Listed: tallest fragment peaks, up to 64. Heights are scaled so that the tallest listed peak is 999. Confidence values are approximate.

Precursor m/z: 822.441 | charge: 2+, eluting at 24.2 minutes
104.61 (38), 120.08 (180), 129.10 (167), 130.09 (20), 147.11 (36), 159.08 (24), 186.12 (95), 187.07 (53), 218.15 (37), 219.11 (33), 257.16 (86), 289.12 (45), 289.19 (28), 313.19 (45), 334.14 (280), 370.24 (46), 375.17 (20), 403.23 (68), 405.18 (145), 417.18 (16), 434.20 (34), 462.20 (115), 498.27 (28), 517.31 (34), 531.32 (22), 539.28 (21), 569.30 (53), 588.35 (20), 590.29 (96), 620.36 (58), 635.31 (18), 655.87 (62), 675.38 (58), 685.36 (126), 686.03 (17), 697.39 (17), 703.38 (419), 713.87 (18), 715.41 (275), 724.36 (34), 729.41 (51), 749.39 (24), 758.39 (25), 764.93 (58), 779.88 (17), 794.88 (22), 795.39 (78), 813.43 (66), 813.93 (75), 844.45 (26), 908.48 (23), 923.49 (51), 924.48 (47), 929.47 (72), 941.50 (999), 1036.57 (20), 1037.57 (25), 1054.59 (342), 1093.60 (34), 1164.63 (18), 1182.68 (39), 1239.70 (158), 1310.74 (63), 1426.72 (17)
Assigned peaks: y1 +K at 147.11 | y2 +A at 218.15 | y3 +A at 289.19 | y4 +N at 403.23 | y5 +K at 531.32 | y7 +PS at 715.41 | y8 +E at 844.45 | y9 +P at 941.50 | y10 +L at 1054.59 | y11 +K at 1182.68 | y12 +G at 1239.70 | y12++ at 620.36 | y13 +A at 1310.74 | y13++ at 655.87 | y14++ +F at 729.41 | y15++ +A at 764.93 | b2 +DA at 187.07 | b3 +F at 334.14 | b4 +A at 405.18 | b5 +G at 462.20 | b6 +K at 590.29 | b7 +L at 703.38 | b9 +PE at 929.47 | b14 at 1426.72 | b14++ at 713.87 | b15++ +A at 749.39 | y1-H2O at 129.10 | y1-NH3 at 130.09 | y7-H2O at 697.39 | y9-H2O at 923.49 | y9-NH3 at 924.48 | y10-H2O at 1036.57 | y10-NH3 at 1037.57 | b7-H2O at 685.36 | a2 at 159.08 | a5 at 434.20 | a7 at 675.38 | prec-H2O++ at 813.43 | prec-NH3++ at 813.93 | internal GK at 186.12 | internal AF at 219.11 | internal AGK at 257.16 | internal PSK at 313.19 | internal AGKL at 370.24 | internal PSKNA at 498.27 | internal PEPSK at 539.28 | internal PSKNAA at 569.30 | imm(F) at 120.08
Potential peptides:
1) DAFAGKLPEPSKNAAK, high, 99%
Share of listed intensity explained: 91%
Bonds covered: 14 of 15
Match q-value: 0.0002
Source protein: Kelch-like protein 41 (KLHL41, O60662)
Protein positions: 257-272
Organism: Homo sapiens

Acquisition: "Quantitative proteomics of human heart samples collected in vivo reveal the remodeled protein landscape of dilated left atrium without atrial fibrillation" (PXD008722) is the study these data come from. Sample source (organism): Homo sapiens. Conditions of this sample: material: right atrium biopsy; clinical group: mitral valve regurgitation; fraction: 9. Proteins were proteolysed with trypsin. How were the spectra acquired? On Q Exactive, using HCD.